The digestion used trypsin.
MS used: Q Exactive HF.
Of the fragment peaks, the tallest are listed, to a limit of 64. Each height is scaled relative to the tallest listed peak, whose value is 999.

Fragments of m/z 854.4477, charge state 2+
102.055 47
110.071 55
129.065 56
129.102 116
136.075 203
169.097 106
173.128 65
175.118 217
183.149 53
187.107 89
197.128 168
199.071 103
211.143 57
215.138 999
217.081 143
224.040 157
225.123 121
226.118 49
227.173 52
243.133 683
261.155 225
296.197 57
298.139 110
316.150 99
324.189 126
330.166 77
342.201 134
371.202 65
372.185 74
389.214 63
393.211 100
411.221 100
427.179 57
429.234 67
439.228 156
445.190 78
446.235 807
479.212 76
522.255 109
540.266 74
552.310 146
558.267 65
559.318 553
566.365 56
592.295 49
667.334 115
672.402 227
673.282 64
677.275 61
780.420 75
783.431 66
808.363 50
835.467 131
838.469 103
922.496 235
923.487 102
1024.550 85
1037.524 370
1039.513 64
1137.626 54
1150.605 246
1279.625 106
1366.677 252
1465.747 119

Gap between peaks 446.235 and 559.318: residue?
The separation is 113.083, consistent with leucine or isoleucine (L/I) at residue mass 113.084.

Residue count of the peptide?
15 residues long.

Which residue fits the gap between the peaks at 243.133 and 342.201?
They sit 99.068 apart, and that matches valine (V) (residue mass 99.068).

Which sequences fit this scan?
EIVSELDSYIIGQNK
Conf.: 99%

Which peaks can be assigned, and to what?
261.155 = y2, 389.214 = y3, 446.235 = y4, 559.318 = y5, 672.402 = y6, 835.467 = y7, 922.496 = y8, 1037.524 = y9, 1150.605 = y10, 1366.677 = y12, 1465.747 = y13, 243.133 = b2, 342.201 = b3, 429.234 = b4, 129.102 = y1-H2O, 371.202 = y3-H2O, 372.185 = y3-NH3, 225.123 = b2-H2O, 324.189 = b3-H2O, 411.221 = b4-H2O, 540.266 = b5-H2O, 102.055 = a1, 215.138 = a2, 169.097 = internal-VS-H2O, 187.107 = internal-VS, 199.071 = internal-SE-H2O, 217.081 = internal-SE, 227.173 = internal-II, 298.139 = internal-VSE-H2O, 316.150 = internal-VSE, 330.166 = internal-SEL, 445.190 = internal-SELD, 479.212 = internal-LDSY, 136.075 = immonium Y

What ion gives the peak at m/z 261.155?
Peak m/z 261.155 -> y2: the last 2 residues (NK), charge 1+.

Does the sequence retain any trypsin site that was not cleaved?
No missed sites.

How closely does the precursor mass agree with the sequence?
The error is +4.8 ppm relative to the theoretical m/z of 854.4436.